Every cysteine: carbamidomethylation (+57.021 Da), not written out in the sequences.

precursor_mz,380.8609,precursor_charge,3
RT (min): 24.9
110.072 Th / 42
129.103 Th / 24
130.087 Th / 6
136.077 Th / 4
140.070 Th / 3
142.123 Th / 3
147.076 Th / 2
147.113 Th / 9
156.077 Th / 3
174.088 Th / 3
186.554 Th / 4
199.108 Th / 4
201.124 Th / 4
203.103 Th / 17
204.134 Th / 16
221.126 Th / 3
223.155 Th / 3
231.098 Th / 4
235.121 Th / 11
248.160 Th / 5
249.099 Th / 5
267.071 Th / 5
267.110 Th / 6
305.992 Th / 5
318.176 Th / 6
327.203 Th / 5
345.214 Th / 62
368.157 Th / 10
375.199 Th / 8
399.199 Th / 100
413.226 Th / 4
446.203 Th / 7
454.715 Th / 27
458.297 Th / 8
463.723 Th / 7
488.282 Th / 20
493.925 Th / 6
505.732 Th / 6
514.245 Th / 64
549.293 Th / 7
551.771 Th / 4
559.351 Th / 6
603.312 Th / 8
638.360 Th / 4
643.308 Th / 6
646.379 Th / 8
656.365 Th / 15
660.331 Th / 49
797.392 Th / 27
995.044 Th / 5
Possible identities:
- ITEHGDLGNGK - 99%
Mods: none; Chemical formula: C47H77N15O18; Calculated monoisotopic mass: 1139.5571 Da; Precursor mass error: +3.3 ppm; Bonds covered: 10 of 10; Species: Homo sapiens; Measured neutral mass: 1139.561 Da
Peak assignments: immonium H (110.072), y1-H2O (129.103), y1-NH3 (130.087), y1 (147.113), internal-TE-CO (203.103), y2 (204.134), internal-TE (231.098), internal-EH-H2O (249.099), internal-EH (267.110), y3 (318.176), internal-TEH (368.157), y4 (375.199), y8++ (399.199), y9-H2O++ (454.715), y9++ (463.723), y5 (488.282), y10-NH3++ (505.732), y10++ (514.245), y6 (603.312), y7-NH3 (643.308), y7 (660.331), y8 (797.392)

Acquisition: This sample is of Homo sapiens origin. Ions fragmented via HCD.